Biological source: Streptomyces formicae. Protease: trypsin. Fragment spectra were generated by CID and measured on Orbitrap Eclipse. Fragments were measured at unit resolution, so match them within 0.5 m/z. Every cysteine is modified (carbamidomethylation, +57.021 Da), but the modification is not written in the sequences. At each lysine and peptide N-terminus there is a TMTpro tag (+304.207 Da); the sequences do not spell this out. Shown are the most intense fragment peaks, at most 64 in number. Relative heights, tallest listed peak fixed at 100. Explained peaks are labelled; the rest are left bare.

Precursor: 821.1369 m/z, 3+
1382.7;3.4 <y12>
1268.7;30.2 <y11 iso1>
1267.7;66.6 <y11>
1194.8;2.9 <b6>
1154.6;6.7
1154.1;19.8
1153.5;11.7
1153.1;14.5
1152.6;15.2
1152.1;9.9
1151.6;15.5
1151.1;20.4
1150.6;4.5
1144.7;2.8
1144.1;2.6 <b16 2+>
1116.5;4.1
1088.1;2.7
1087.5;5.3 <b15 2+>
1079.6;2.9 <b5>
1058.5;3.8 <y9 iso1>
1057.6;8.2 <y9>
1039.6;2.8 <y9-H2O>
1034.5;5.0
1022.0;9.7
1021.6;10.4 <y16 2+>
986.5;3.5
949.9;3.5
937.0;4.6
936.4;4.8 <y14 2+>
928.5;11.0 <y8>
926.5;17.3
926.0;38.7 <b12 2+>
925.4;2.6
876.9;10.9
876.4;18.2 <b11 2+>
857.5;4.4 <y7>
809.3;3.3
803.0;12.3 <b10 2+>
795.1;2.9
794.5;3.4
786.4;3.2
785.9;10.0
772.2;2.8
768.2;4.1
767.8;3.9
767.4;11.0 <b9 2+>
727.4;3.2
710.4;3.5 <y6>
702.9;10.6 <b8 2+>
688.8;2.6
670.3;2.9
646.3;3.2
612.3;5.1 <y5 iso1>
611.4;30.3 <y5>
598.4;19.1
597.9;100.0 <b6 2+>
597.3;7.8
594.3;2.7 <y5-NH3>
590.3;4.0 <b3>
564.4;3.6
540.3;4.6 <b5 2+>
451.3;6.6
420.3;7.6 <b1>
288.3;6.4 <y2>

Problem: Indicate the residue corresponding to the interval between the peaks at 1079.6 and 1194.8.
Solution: Between the peaks lies a gap of 115.2, matching aspartate (D), for which the residue mass is 115.0.

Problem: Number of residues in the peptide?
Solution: The peptide is 17 residues long.

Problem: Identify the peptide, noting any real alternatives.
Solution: DAVGKDPIEAFVPPELR
Reliability: confident

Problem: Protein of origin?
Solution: Serine phosphatase RsbU, regulator of sigma subunit (KY5_5192, A0A291QEI0), residues 90 to 106.